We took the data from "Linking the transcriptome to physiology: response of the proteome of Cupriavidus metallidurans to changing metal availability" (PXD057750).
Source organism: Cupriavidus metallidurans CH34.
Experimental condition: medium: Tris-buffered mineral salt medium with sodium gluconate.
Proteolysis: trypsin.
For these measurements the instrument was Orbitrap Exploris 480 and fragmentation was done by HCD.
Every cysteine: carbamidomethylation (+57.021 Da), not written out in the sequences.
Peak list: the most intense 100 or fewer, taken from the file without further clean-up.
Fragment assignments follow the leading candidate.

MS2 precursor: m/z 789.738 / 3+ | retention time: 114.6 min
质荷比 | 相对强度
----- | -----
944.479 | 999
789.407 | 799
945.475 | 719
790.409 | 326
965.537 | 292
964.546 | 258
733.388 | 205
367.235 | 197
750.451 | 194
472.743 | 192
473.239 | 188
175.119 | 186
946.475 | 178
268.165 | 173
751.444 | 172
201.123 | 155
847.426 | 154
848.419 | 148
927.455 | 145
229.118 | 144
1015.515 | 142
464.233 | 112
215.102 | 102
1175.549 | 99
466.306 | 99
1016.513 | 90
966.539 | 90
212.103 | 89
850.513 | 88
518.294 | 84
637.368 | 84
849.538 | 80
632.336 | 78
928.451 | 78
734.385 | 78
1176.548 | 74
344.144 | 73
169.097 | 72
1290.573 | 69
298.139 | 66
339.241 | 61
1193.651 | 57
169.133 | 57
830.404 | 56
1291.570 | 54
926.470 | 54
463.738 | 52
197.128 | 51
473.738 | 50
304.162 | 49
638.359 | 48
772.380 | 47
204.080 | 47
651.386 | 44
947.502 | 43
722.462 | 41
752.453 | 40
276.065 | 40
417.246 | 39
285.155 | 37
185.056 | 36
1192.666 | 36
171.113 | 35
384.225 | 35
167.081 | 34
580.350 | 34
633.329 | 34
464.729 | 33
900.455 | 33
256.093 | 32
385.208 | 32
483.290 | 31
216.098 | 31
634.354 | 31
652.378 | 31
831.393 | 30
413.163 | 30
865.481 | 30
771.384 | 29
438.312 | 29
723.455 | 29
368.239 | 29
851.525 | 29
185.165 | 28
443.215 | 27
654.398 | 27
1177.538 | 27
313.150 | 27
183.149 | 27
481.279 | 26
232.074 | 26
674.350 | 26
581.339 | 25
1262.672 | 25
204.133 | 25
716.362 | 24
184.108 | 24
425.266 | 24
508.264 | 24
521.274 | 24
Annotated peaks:
- y1 +R, 175.119
- y2 +E, 304.162
- y3 +L, 417.246
- y4 +T, 518.294
- y5 +N, 632.336
- y6 +T, 733.388
- y7 +N, 847.426
- y8 +P, 944.479
- y8^2, 472.743
- y9 +A, 1015.515
- y9^2, 508.264
- y10 +C, 1175.549
- y11 +D, 1290.573
- b2 +VP, 197.128
- b3 +A, 268.165
- b4 +V, 367.235
- b5 +V, 466.306
- b6 +N, 580.350
- b7 +G, 637.368
- b8 +L, 750.451
- b10 +VD, 964.546
- b12 +LD, 1192.666
- y6-17, 716.362
- y7-17, 830.404
- y8-18, 926.470
- y8-17, 927.455
- y8-18^2, 463.738
- y8-17^2, 464.233
- a2, 169.133
- a4, 339.241
- int(PA), 169.097
- int(AV), 171.113
- int(PN-28), 184.108
- int(DL-28), 201.123
- int(CA-28), 204.080
- int(PN), 212.103
- int(VD), 215.102
- int(NT), 216.098
- int(DL), 229.118
- int(CA), 232.074
- int(DC), 276.065
- int(NGL), 285.155
- int(PNT), 313.150
- int(DLD), 344.144
- int(AVVN), 384.225
- int(GLVD), 385.208
- int(VDLD), 443.215
- int(PAVVN), 481.279
- b4 13C, 368.239
- y6 13C, 734.385
- y8-17 13C, 928.451
- y8 13C, 945.475
- y8 13C2, 946.475
- y9 13C, 1016.513
- y10 13C, 1176.548
- y11 13C, 1291.570
ID: VPAVVNGLVDLDCAPNTNTLER
How sure: 99%
Lower-ranked matches: none
Mods: only the fixed ones
Backbone bonds with an ion: 19 of 21
Protein: Glutamate/aspartate transport protein (ABC superfamily, peri_bind) high affinity periplasmic solute-binding protein (gltI, Q1LEI1)
Order not shown by the fragments: V1-P2, V9-D10